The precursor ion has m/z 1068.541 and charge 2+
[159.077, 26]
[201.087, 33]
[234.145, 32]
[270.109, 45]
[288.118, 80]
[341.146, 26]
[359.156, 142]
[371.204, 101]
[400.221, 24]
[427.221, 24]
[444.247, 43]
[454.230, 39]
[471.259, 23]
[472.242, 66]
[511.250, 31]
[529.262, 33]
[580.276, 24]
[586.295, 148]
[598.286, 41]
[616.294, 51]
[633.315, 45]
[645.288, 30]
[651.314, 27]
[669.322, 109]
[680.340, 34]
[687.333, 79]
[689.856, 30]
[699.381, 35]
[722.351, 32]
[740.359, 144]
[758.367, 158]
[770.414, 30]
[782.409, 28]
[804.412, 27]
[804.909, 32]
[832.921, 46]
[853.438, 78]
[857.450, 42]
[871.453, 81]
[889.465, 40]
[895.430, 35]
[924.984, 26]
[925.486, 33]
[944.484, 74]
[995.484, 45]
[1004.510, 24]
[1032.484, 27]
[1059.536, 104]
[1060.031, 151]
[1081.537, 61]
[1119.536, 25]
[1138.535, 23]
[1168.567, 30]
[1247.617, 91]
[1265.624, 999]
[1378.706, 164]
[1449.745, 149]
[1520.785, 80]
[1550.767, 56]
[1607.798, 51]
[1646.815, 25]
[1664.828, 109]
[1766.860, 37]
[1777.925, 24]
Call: ASEALGSAALPSHSSAISQHSK (99%)
Mods: none
Elemental formula: C89H146N28O33
Bonds covered: 19 of 21
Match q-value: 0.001
Source protein: Alpha-ketoglutarate dehydrogenase component 4 (Kgd4, Q9CQX8)
Measured neutral mass: 2135.067 Da
Cleavage: one end was not made by the enzyme
Peaks accounted for: 159.08 is b2; 201.09 is int EA; 234.15 is y2; 270.11 is b3-H2O; 288.12 is b3; 341.15 is b4-H2O; 359.16 is b4; 371.20 is y3; 400.22 is int AISQ; 444.25 is a5; 454.23 is b5-H2O; 472.24 is b5; 511.25 is b6-H2O; 529.26 is b6; 586.30 is y5; 598.29 is b7-H2O; 616.29 is b7; 633.32 is y12++; 669.32 is b8-H2O; 687.33 is b8; 689.86 is y13++; 699.38 is y6; 740.36 is b9-H2O; 758.37 is b9; 770.41 is y7; 804.41 is y16++; 804.91 is y16++ M+1; 832.92 is y17++; 853.44 is b10-H2O; 857.45 is y8; 871.45 is b10; 889.47 is y18++; 924.98 is y19++; 925.49 is y19++ M+1; 944.48 is y9; 995.48 is b21++; 1059.54 is prec-H2O++; 1060.03 is prec-NH3++; 1081.54 is y10; 1168.57 is y11; 1247.62 is y12-H2O; 1265.62 is y12; 1378.71 is y13; 1449.75 is y14; 1520.79 is y15; 1550.77 is b17; 1607.80 is y16; 1646.82 is y17-H2O; 1664.83 is y17; 1777.93 is y18

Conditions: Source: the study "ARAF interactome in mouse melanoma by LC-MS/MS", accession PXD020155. The sample was taken from Mus musculus. Experimental condition: strain: NRAS-mutated mouse melanoma cells; material: cultured melanoma cells; medium: HAM F-12 with 10% fetal bovine serum; extract: anti-ARAF immunoprecipitation, on-bead tryptic digest. The sample was digested using trypsin. Recorded with HCD fragmentation (instrument: Q Exactive HF-X).